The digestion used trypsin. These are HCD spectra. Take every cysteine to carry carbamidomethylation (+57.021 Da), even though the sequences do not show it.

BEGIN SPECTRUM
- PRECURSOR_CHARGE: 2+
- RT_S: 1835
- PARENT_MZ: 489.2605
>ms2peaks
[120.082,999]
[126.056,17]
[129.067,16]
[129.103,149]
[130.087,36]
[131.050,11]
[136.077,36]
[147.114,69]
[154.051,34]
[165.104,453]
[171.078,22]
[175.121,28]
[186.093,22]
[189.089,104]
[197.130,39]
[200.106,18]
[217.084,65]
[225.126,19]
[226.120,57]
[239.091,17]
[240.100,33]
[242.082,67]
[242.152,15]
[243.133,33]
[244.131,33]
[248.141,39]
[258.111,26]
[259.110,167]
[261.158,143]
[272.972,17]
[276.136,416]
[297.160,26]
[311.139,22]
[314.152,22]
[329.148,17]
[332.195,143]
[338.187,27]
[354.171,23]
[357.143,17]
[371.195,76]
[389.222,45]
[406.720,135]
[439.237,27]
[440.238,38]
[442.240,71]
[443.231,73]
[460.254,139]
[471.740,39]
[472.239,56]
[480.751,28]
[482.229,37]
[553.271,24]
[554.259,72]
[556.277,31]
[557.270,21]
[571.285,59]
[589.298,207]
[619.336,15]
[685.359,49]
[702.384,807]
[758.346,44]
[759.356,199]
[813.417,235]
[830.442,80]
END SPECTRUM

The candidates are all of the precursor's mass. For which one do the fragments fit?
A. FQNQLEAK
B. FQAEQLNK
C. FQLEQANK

C = FQLEQANK.

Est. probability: 99%
Assigned peaks:
| m/z | ion |
|---|---|
| 147.114 | y1 |
| 261.158 | y2 |
| 332.195 | y3 |
| 460.254 | y4 |
| 589.298 | y5 |
| 702.384 | y6 |
| 830.442 | y7 |
| 276.136 | b2 |
| 389.222 | b3 |
| 129.103 | y1-H2O |
| 130.087 | y1-NH3 |
| 244.131 | y2-NH3 |
| 443.231 | y4-NH3 |
| 571.285 | y5-H2O |
| 685.359 | y6-NH3 |
| 813.417 | y7-NH3 |
| 406.720 | y7-H2O^2 |
| 259.110 | b2-NH3 |
| 248.141 | a2 |
| 480.751 | prec-NH3^2 |
| 200.106 | QA internal |
| 240.100 | EQ-H2O internal |
| 242.152 | QL internal |
| 258.111 | EQ internal |
| 311.139 | EQA-H2O internal |
| 329.148 | EQA internal |
| 371.195 | QLE internal |
| 120.082 | imm F |